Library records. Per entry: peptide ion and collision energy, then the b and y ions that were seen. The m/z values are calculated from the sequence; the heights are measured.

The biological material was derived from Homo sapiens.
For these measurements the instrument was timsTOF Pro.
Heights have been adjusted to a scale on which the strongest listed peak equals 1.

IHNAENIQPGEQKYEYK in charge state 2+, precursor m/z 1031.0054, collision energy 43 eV
251.150: 0.607 = b2
310.176: 0.750 = y2
365.193: 1.000 = b3
436.230: 0.679 = b4
439.219: 0.155 = y3
565.273: 0.702 = b5
602.282: 0.893 = y4
679.316: 0.322 = b6
730.377: 0.452 = y5
792.400: 0.750 = b7
858.436: 0.238 = y6
920.458: 0.833 = b8
1017.511: 0.274 = b9
1141.552: 0.405 = y9
1269.611: 0.262 = y10
1459.729: 0.345 = b13

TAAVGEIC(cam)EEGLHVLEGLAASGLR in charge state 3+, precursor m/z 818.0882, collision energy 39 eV
244.129: 0.470 = b3
288.203: 0.081 = y2
343.198: 0.252 = b4
344.211: 0.171 = y7 2+
345.224: 0.225 = y3
400.219: 0.067 = b5
432.257: 0.238 = y4
503.294: 0.258 = y5
529.262: 0.128 = b6
543.319: 0.034 = y11 2+
574.331: 0.245 = y6
611.849: 0.295 = y12 2+
642.346: 0.081 = b7
668.391: 0.117 = y13 2+
684.317: 0.101 = b13 2+
687.415: 0.077 = y7
696.902: 0.285 = y14 2+
744.436: 0.319 = y8
761.423: 0.158 = y15 2+
802.376: 0.111 = b8
825.944: 0.161 = y16 2+
854.914: 0.208 = b16 2+
873.479: 0.195 = y9
883.425: 0.034 = b17 2+
905.959: 0.279 = y17 2+
962.501: 0.168 = y18 2+
986.563: 0.235 = y10
1027.023: 0.185 = y19 2+
1055.533: 1.000 = y20 2+
1060.462: 0.094 = b10
1085.631: 0.144 = y11
1105.068: 0.161 = y21 2+
1140.586: 0.195 = y22 2+
1176.105: 0.077 = y23 2+
1222.690: 0.128 = y12
1230.567: 0.114 = b12

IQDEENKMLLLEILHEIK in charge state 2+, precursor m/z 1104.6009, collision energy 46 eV
242.150: 0.541 = b2
357.177: 0.688 = b3
389.239: 0.935 = y3
526.298: 0.443 = y4
615.262: 0.328 = b5
639.382: 0.377 = y5
752.466: 0.836 = y6
857.400: 0.590 = b7
881.509: 0.164 = y7
988.440: 1.000 = b8
1101.525: 0.180 = b9
1107.677: 0.721 = y9
1214.609: 0.902 = b10

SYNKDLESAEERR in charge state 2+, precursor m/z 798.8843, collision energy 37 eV
331.220: 0.682 = y2
460.263: 0.970 = y3
589.305: 1.000 = y4
608.267: 0.864 = b5
747.374: 0.621 = y6
989.501: 0.530 = y8
1104.528: 0.167 = y9
1137.506: 0.485 = b10
1266.548: 0.167 = b11

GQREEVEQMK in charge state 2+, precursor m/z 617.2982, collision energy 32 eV
278.153: 0.558 = y2
342.188: 0.184 = b3
406.212: 0.196 = y3
471.231: 0.258 = b4
535.254: 0.429 = y4
600.274: 0.147 = b5
634.323: 0.129 = y5
699.342: 0.203 = b6
763.365: 0.172 = y6
828.385: 1.000 = b7
892.408: 0.350 = y7
956.443: 0.479 = b8
1048.509: 0.141 = y8
1087.484: 0.245 = b9

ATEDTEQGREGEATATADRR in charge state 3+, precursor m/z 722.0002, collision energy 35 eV
417.162: 0.479 = b4
431.230: 0.989 = y8 2+
446.247: 0.511 = y3
517.284: 0.447 = y4
518.209: 0.585 = b5
524.263: 0.255 = y10 2+
587.752: 0.479 = b11 2+
588.784: 0.542 = y11 2+
618.332: 0.649 = y5
647.252: 0.223 = b6
652.273: 0.681 = b12 2+
666.834: 0.681 = y12 2+
687.792: 0.255 = b13 2+
689.369: 0.106 = y6
695.345: 0.553 = y13 2+
759.374: 0.500 = y14 2+
775.310: 0.255 = b7
790.417: 0.223 = y7
823.896: 0.330 = y15 2+
824.358: 0.287 = b16 2+
861.454: 0.681 = y8
988.433: 0.436 = b9
995.441: 0.404 = b19 2+
996.454: 1.000 = y18 2+
1303.540: 0.532 = b12